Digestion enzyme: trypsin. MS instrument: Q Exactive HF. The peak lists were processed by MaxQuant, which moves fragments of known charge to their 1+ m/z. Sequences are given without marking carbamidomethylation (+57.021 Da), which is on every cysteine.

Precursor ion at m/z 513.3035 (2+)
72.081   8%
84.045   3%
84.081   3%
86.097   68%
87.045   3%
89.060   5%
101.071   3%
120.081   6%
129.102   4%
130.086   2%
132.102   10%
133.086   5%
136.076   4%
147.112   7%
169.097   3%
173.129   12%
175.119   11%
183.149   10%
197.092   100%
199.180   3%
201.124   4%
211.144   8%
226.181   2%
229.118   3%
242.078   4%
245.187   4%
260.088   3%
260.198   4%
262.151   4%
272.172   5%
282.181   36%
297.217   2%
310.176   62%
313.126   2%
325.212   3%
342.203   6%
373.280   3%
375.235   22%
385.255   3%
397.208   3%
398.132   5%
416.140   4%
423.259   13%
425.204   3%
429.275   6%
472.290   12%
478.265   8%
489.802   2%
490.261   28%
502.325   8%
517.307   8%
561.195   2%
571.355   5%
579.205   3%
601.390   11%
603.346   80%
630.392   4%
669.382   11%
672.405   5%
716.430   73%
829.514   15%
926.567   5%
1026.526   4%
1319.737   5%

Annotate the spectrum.
147.112: y1 +K, 310.176: y2 +Y, 423.259: y3 +L, 375.235: b3 +KVF, 490.261: b4 +D, 603.346: b5 +L, 716.430: b6 +L, 129.102: y1-H2O, 130.086: y1-NH3, 211.144: b2-NH3, 201.124: DL-CO internal, 229.118: DL internal, 342.203: DLL internal, 72.081: immonium V, 84.081: immonium K-NH3, 86.097: immonium L/I, 120.081: immonium F, 136.076: immonium Y

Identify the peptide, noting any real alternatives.
KVFDLLYK
How sure: highly likely
Runners-up: none

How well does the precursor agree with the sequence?
A theoretical m/z of 513.3051 puts the error at -3.2 ppm.